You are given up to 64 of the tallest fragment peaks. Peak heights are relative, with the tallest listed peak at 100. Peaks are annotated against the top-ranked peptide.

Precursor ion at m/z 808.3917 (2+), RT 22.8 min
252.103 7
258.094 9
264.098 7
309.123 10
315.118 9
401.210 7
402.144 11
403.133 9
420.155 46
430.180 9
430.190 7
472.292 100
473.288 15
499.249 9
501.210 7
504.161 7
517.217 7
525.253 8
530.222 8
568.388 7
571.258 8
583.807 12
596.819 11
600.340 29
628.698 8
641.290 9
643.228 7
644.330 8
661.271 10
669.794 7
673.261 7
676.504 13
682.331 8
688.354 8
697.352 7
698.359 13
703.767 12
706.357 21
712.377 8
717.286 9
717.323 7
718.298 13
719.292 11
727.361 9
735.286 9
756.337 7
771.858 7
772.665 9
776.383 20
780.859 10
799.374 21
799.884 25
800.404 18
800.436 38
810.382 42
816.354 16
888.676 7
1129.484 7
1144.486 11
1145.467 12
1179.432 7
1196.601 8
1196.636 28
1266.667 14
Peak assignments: 472.292 -> y4, 600.340 -> y5 +Q, 800.436 -> y7 +AE, 1196.636 -> y11, 706.357 -> y13²⁺ +QS, 420.155 -> b4, 517.217 -> b5 +P, 717.286 -> b7 +AE, 816.354 -> b8 +V, 1144.486 -> b11 +AEQ, 712.377 -> y6-NH3, 697.352 -> y13-H2O²⁺, 315.118 -> b3-H2O, 402.144 -> b4-H2O, 403.133 -> b4-NH3, 799.374 -> parent-H2O²⁺, 799.884 -> parent-NH3²⁺
Proposed sequence: GM(ox)QSPAEVAEQPTVR
Probability correct: 99%
Mods: oxidation on M2 | Formula: C66H110N20O25S | Theoretical neutral mass: 1614.7672 Da | Precursor mass error: +1.0 ppm | Cleavages seen: 7 of 14 | Organism: Bos taurus | Measured neutral mass: 1614.769 Da

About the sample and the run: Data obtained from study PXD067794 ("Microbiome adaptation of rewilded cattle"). The biological source of the sample is Bos taurus. The study examines the gut microbiome of a herd of rewilded cattle foraging on forest plants, grasses and seaweeds, using metagenomics, metaproteomics and plant DNA sequencing. Faecal samples from one collection period were analysed by metaproteomics to see which forages are digested and how microbial functions look. Microbial cells washed off faeces with tert-butanol/Tween buffer, bead-beaten in SDS lysis buffer, cleaned by SDS-PAGE, in-gel trypsin digestion; nano-LC-MS/MS on a timsTOF Pro. Sample details: material: feces; setting: rewilded free-ranging herd, forest and coastal foraging; extract: microbial cell protein, in-gel tryptic digest. Digestion was done with trypsin. The data come from timsTOF Pro.